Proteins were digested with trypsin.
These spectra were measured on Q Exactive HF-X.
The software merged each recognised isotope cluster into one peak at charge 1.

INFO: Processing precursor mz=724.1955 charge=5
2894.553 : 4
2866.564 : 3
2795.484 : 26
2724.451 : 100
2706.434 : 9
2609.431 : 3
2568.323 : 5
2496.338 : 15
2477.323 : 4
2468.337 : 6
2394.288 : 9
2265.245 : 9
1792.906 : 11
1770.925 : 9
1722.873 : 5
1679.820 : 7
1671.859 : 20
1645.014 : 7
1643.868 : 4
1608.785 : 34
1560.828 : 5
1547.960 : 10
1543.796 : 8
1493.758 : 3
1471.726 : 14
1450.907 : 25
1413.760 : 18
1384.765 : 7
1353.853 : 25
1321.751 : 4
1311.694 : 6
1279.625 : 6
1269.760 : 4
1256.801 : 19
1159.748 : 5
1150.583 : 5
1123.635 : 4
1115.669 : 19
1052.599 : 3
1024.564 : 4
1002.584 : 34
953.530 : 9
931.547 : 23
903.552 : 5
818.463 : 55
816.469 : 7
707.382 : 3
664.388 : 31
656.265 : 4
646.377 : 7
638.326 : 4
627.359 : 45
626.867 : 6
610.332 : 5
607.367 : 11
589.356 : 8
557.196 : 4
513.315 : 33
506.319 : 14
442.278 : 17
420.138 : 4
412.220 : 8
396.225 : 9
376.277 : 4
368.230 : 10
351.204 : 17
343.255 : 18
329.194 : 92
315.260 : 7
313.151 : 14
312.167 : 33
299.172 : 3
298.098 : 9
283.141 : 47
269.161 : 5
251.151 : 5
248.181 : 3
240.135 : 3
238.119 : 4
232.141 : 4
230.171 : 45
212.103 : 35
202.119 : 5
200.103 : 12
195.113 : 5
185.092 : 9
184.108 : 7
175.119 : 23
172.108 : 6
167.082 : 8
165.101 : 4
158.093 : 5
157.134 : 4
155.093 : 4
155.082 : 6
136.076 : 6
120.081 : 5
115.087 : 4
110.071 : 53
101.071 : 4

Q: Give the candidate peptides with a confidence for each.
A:
* (+229.16)-LYTGPGLAIHC(+57.02)MQVHK(+229.16)ETIDAVPNAIPGR 0.99

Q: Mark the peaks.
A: 175.119 (y1 +R); 232.141 (y2 +G); 329.194 (y3 +P); 165.101 (y3(2+)); 442.278 (y4 +I); 513.315 (y5 +A); 627.359 (y6 +N); 343.255 (b1 +(+229.16)-L); 506.319 (b2 +Y); 607.367 (b3 +T); 664.388 (b4 +G); 818.463 (b6 +PG); 931.547 (b7 +L); 1002.584 (b8 +A); 1115.669 (b9 +I); 626.867 (b10(2+) +H); 1543.796 (b12 +C(+57.02)M); 1671.859 (b13 +Q); 1770.925 (b14 +V); 2265.245 (b16 +HK(+229.16)); 2394.288 (b17 +E); 158.093 (y1-NH3); 312.167 (y3-NH3); 610.332 (y6-NH3); 707.382 (y7-NH3); 589.356 (b3-H2O); 646.377 (b4-H2O); 2477.323 (b18-H2O); 2706.434 (b20-NH3); 315.260 (a1); 903.552 (a7); 1643.868 (a13); 155.082 (int. GP); 184.108 (int. PN-CO); 212.103 (int. PN); 251.151 (int. IH); 283.141 (int. PNA); 298.098 (int. HC(+57.02)); 299.172 (int. NAI); 313.151 (int. TGPG); 396.225 (int. PNAI); 420.138 (int. C(+57.02)MQ); 557.196 (int. HC(+57.02)MQ); 101.071 (imm(Q)); 110.071 (imm(H)); 136.076 (imm(Y)); 230.171 (intact tag)

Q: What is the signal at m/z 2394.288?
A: The peak at m/z 2394.288 belongs to b17, i.e. the first 17 residues (LYTGPGLAIHCMQVHKE), charge 1+.

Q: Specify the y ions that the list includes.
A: y1, y2, y3, y4, y5 and y6.

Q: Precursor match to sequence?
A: By calculation the m/z is 724.1957, which means an error of -0.3 ppm.

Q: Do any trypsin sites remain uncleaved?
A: 1, C-terminal to K16.